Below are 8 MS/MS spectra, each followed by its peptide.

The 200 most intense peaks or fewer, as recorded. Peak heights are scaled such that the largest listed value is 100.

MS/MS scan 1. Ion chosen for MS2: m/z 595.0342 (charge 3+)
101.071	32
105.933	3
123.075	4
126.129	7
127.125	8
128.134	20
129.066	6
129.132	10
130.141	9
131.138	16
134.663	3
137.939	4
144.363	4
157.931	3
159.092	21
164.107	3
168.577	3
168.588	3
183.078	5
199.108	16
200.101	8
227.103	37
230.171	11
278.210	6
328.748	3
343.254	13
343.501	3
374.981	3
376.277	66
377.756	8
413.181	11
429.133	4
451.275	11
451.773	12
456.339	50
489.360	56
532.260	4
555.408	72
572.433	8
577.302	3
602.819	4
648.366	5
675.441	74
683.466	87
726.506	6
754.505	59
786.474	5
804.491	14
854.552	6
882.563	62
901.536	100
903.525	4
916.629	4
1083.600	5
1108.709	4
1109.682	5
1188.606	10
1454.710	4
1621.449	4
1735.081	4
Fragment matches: 376.28: y1 +K[+229.1629] | 489.36: y2 +L | 675.44: y3 +W | 804.49: y4 +E | 901.54: y5 +P | 451.28: y5++ | 343.25: b1 +[+229.1629]-I | 456.34: b2 +I | 555.41: b3 +V | 683.47: b4 +Q | 754.51: b5 +A | 882.56: b6 +Q | 786.47: y4-H2O | 1083.60: y7-NH3 | 726.51: a5 | 199.11: internal PE-CO | 227.10: internal PE | 413.18: internal PEW | 101.07: Q immonium | 159.09: W immonium | 230.17: whole tag | 126.13: reporter ion | 127.13: reporter ion | 128.13: reporter ion | 129.13: reporter ion | 130.14: reporter ion | 131.14: reporter ion | 451.77: y5++ M+1
Match: [+229.1629]-IIVQAQPEWLK[+229.1629]
Probability: 99%
Mods: a TMT 6/10/11-plex tag on the N-terminus and a TMT 6/10/11-plex tag on K11

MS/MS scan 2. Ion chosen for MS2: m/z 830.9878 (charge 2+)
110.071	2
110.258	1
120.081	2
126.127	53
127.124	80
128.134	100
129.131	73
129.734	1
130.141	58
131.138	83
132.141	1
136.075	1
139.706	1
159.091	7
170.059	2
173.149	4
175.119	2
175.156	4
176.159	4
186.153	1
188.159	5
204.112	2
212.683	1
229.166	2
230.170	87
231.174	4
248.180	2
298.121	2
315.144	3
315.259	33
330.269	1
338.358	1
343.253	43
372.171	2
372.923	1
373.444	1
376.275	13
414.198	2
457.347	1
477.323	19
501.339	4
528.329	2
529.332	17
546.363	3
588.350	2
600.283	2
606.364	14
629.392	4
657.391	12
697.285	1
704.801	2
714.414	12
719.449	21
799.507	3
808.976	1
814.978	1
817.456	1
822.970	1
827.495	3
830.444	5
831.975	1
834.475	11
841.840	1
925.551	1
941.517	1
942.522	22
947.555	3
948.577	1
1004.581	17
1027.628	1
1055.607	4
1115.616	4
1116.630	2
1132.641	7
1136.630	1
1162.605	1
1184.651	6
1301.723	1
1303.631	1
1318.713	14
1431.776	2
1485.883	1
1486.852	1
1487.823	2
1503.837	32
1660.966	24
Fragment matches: 376.28: y1 +K[+229.1629] | 477.32: y2 +T | 606.36: y3 +E | 719.45: y4 +I | 834.48: y5 +D | 947.56: y6 +I | 1004.58: y7 +G | 1132.64: y8 +Q | 1318.71: y9 +W | 343.25: b1 +[+229.1629]-I | 529.33: b2 +W | 657.39: b3 +Q | 714.41: b4 +G | 827.50: b5 +I | 942.52: b6 +D | 1055.61: b7 +I | 1184.65: b8 +E | 588.35: y3-H2O | 817.46: y5-NH3 | 1115.62: y8-NH3 | 315.26: a1 | 501.34: a2 | 629.39: a3 | 799.51: a5 | 1660.97: prec | 315.14: internal WQ | 414.20: internal QGID | 159.09: W immonium | 230.17: whole tag | 126.13: reporter ion | 127.12: reporter ion | 128.13: reporter ion | 129.13: reporter ion | 130.14: reporter ion | 131.14: reporter ion | 132.14: reporter ion M+1 | 231.17: whole tag M+1
Match: [+229.1629]-IWQGIDIETK[+229.1629]
Probability: 99%
Mods: a TMT 6/10/11-plex tag on the N-terminus and a TMT 6/10/11-plex tag on K10

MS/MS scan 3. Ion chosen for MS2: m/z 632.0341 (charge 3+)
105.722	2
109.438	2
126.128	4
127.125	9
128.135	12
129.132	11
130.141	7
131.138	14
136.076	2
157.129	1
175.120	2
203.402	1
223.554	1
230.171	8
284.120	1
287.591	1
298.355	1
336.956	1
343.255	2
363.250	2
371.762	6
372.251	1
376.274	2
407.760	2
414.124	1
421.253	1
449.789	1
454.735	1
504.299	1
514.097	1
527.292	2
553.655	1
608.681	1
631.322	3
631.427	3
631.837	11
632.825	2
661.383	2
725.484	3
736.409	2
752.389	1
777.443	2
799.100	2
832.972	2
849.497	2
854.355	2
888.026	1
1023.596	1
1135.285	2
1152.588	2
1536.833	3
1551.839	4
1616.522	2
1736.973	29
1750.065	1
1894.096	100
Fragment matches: 376.27: y1 +K[+229.1629] | 371.76: y4++ +PLR | 661.38: y8++ | 1551.84: y10 +TE | 343.26: b1 +[+229.1629]-I | 736.41: b4 +TEY | 849.50: b5 +L | 1152.59: b7 +C[+71.0371]E | 725.48: y4-NH3 | 363.25: y4-NH3++ | 1894.10: prec | 136.08: Y immonium | 230.17: whole tag | 126.13: reporter ion | 127.13: reporter ion | 128.14: reporter ion | 129.13: reporter ion | 130.14: reporter ion | 131.14: reporter ion
Match: [+229.1629]-ITEYLC[+71.0371]EPLRK[+229.1629]
Probability: 90%
Mods: a TMT 6/10/11-plex tag on the N-terminus, propionamide on C6 and a TMT 6/10/11-plex tag on K11

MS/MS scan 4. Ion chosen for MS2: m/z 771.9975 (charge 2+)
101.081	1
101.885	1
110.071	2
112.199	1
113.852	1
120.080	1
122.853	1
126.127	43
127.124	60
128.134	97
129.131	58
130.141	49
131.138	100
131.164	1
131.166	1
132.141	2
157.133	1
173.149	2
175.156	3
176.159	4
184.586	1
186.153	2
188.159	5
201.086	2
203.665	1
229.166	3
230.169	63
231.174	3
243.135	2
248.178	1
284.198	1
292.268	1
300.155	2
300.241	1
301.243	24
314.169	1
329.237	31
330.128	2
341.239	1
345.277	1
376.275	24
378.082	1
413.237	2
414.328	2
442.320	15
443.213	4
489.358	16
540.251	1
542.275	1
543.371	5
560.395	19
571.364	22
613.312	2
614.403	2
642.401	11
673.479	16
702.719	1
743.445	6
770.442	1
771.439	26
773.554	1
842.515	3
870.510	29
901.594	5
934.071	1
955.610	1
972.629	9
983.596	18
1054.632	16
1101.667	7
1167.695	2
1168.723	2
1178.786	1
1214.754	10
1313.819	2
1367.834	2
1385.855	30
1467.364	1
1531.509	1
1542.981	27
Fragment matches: 376.28: y1 +K[+229.1629] | 489.36: y2 +L | 560.40: y3 +A | 673.48: y4 +L | 901.59: y6 +EV | 972.63: y7 +A | 1101.67: y8 +E | 1214.75: y9 +L | 329.24: b1 +[+229.1629]-V | 442.32: b2 +L | 571.36: b3 +E | 642.40: b4 +A | 870.51: b6 +EV | 983.60: b7 +L | 1054.63: b8 +A | 301.24: a1 | 414.33: a2 | 543.37: a3 | 614.40: a4 | 842.52: a6 | 1542.98: prec | 201.09: internal EA | 243.14: internal LE | 284.20: internal VLA | 300.16: internal AEV | 314.17: internal LEA | 330.13: internal EAE | 413.24: internal AEVL | 443.21: internal LEAE | 230.17: whole tag | 126.13: reporter ion | 127.12: reporter ion | 128.13: reporter ion | 129.13: reporter ion | 130.14: reporter ion | 131.14: reporter ion | 132.14: reporter ion M+1 | 231.17: whole tag M+1
Match: [+229.1629]-VLEAEVLALK[+229.1629]
Probability: 99%
Mods: a TMT 6/10/11-plex tag on the N-terminus and a TMT 6/10/11-plex tag on K10

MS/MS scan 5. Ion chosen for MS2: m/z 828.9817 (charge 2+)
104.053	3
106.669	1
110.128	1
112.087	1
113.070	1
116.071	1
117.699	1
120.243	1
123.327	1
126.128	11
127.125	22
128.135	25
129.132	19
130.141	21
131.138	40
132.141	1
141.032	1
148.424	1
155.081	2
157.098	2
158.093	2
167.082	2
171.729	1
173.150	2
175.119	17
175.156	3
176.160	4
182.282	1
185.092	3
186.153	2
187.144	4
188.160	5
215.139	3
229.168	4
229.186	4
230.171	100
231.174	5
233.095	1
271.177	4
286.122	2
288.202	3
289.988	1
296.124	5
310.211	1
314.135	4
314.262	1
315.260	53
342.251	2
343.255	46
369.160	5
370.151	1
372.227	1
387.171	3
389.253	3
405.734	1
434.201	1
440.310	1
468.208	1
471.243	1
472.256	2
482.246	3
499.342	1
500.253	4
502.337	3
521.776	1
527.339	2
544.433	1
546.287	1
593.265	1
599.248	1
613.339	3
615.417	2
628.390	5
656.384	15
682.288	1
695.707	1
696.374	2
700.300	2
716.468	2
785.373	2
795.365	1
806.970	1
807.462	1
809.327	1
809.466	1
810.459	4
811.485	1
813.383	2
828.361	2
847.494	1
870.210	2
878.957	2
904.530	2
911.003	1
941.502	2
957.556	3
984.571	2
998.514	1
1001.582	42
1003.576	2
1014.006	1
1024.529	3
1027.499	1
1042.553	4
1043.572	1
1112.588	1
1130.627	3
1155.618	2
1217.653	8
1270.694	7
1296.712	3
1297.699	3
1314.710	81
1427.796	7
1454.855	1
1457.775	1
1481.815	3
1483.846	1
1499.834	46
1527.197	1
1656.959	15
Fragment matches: 175.12: y1 +R | 288.20: y2 +I | 389.25: y3 +T | 502.34: y4 +L | 615.42: y5 +L | 716.47: y6 +T | 904.53: y8 +GM | 1001.58: y9 +P | 1130.63: y10 +E | 1217.65: y11 +S | 1314.71: y12 +P | 343.26: b1 +[+229.1629]-L | 440.31: b2 +P | 527.34: b3 +S | 656.38: b4 +E | 810.46: b6 +PG | 941.50: b7 +M | 1042.55: b8 +T | 1155.62: b9 +L | 158.09: y1-NH3 | 271.18: y2-NH3 | 372.23: y3-NH3 | 984.57: y9-NH3 | 1296.71: y12-H2O | 1297.70: y12-NH3 | 1024.53: b8-H2O | 315.26: a1 | 499.34: a3 | 628.39: a4 | 1656.96: prec | 155.08: internal PG | 157.10: internal PS-CO | 167.08: internal PS-H2O | 185.09: internal PS | 187.14: internal TL-CO | 215.14: internal TL | 233.10: internal MT | 286.12: internal PGM | 296.12: internal PSE-H2O | 314.14: internal PSE | 387.17: internal PGMT | 468.21: internal PSEPG | 500.25: internal PGMTL | 599.25: internal PSEPGM | 613.34: internal PGMTLL | 104.05: M immonium | 112.09: R-NH3 immonium | 230.17: whole tag | 126.13: reporter ion | 127.13: reporter ion | 128.14: reporter ion | 129.13: reporter ion | 130.14: reporter ion | 131.14: reporter ion | 132.14: reporter ion M+1 | 231.17: whole tag M+1
Match: [+229.1629]-LPSEPGMTLLTIR
Probability: 99%
Mods: a TMT 6/10/11-plex tag on the N-terminus

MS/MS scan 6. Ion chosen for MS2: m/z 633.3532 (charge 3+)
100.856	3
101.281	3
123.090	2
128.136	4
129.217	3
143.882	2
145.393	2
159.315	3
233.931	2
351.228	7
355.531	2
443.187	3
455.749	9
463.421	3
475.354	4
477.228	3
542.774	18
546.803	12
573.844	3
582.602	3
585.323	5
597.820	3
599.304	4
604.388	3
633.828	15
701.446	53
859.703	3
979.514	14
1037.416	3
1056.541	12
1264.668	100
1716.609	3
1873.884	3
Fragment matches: 475.35: y2 +VK[+229.1629] | 604.39: y3 +E | 701.45: y4 +P | 351.23: y4++ | 455.75: b6++ | 542.77: b7++ +C[+71.0371] | 128.14: reporter ion
Match: [+229.1629]-VVTHEDC[+71.0371]IPEVK[+229.1629]
Probability: 90%
Mods: a TMT 6/10/11-plex tag on the N-terminus, propionamide on C7 and a TMT 6/10/11-plex tag on K12

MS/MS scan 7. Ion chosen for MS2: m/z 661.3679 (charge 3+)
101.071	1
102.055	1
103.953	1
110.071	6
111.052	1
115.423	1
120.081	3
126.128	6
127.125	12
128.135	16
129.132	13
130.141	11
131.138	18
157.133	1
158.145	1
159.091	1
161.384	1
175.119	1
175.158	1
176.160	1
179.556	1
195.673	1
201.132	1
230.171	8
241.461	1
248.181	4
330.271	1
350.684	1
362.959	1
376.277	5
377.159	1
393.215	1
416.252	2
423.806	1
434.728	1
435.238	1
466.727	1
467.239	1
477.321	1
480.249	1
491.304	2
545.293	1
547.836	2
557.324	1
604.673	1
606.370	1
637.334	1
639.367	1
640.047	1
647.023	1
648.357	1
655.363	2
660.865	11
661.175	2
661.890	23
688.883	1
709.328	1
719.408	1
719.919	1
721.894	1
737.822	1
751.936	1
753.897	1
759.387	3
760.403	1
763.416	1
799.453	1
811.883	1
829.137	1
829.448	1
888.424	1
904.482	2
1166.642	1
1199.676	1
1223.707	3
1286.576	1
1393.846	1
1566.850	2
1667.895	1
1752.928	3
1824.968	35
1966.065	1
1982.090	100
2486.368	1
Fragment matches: 376.28: y1 +K[+229.1629] | 477.32: y2 +T | 606.37: y3 +E | 547.84: y5++ +MK[+229.1629] | 1223.71: y6 +E | 719.41: y8++ +VD | 1566.85: y9 +E | 416.25: b1 +[+229.1629]-W | 545.29: b2 +E | 759.39: b4 +VD | 888.42: b5 +E | 655.36: prec-H2O+++ | 1982.09: prec | 102.06: E immonium | 159.09: W immonium | 230.17: whole tag | 126.13: reporter ion | 127.13: reporter ion | 128.14: reporter ion | 129.13: reporter ion | 130.14: reporter ion | 131.14: reporter ion
Match: [+229.1629]-WEVDEMK[+229.1629]ETK[+229.1629]
Probability: 90%
Mods: a TMT 6/10/11-plex tag on the N-terminus, a TMT 6/10/11-plex tag on K7 and a TMT 6/10/11-plex tag on K10

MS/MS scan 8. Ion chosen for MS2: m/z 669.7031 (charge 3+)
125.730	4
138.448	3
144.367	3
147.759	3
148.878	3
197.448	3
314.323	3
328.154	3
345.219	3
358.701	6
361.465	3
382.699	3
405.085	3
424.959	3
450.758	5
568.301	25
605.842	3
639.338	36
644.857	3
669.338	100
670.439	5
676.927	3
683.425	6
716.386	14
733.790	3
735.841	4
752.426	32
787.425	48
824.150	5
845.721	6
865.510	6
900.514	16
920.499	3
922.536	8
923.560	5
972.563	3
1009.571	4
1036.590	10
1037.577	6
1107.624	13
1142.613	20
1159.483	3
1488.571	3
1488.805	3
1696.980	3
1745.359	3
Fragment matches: 568.30: y6 | 639.34: y7 +A | 752.43: y8 +I | 865.51: y9 +L | 922.54: y10 +G | 1107.62: y12 +AN | 716.39: b5 | 787.43: b6 +A | 900.51: b7 +L | 1142.61: b10 +ANG
Match: [+229.1629]-VDSANALANGLIAGGHAAR
Probability: 90%
Mods: a TMT 6/10/11-plex tag on the N-terminus

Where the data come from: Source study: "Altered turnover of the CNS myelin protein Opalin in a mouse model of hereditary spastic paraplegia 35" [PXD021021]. The specimen is from Mus musculus. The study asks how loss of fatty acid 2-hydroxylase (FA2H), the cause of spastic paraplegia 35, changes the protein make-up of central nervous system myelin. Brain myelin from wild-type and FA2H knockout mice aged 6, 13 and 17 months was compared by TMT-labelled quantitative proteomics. Digestion enzyme: trypsin. Note that the instrument was LTQ Orbitrap Velos. Fragment peaks have been charge-reduced to 1+ wherever their charge could be determined.